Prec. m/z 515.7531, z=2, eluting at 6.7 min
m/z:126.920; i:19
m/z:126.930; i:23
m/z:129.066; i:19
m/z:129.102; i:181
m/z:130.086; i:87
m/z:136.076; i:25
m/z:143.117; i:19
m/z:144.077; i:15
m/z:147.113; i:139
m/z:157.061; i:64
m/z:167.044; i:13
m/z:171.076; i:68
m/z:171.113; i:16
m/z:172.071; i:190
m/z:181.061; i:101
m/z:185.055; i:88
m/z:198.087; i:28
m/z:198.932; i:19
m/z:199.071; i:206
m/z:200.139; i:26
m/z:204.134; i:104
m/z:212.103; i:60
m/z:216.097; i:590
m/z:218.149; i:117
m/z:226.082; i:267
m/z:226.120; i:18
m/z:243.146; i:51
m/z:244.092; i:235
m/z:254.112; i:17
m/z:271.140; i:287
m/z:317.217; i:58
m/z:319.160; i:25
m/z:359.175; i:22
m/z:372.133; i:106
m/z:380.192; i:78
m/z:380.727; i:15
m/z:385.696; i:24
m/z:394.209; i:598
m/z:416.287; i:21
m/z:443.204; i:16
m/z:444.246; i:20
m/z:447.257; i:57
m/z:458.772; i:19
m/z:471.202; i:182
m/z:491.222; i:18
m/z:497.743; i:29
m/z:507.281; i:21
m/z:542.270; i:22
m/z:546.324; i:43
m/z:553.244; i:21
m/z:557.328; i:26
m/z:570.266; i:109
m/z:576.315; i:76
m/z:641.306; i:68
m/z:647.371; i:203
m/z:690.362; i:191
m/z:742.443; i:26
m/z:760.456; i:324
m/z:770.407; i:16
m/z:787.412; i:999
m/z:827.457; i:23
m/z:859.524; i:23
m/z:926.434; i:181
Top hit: NEPNC(+57.02)VVAK, near certain
Chemical formula: C42H71N13O15S; Monoisotopic mass: 1029.4913 Da; Bonds covered: 7 of 8; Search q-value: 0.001; Source protein: protein disulfide-isomerase (PDIL2-1, A0A2B4T1J6); Protein positions: 186-194; Residues the ladder does not order: N1-E2
Labelled peaks:
129.10  y1-H2O
130.09  y1-NH3
143.12  int. VA-CO
147.11  y1
171.11  int. VA
200.14  y2-H2O
212.10  int. PN
216.10  a2
218.15  y2
226.08  b2-H2O
244.09  b2
317.22  y3
359.18  int. C(+57.02)VV
372.13  int. PNC(+57.02)
385.70  y7-NH3^2
394.21  y7^2
416.29  y4
471.20  int. PNC(+57.02)V
570.27  int. PNC(+57.02)VV
576.32  y5
641.31  int. PNC(+57.02)VVA
690.36  y6
787.41  y7

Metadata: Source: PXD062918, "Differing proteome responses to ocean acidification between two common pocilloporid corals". Species of origin: Stylophora pistillata. Recorded for this sample: material: whole body tissue; treatment: seawater pCO2 ~940 ppm; time: 62 days; medium: seawater at 28 C; method: Q Exactive HF, label-free. Digestion: trypsin. How were the ions fragmented? By HCD.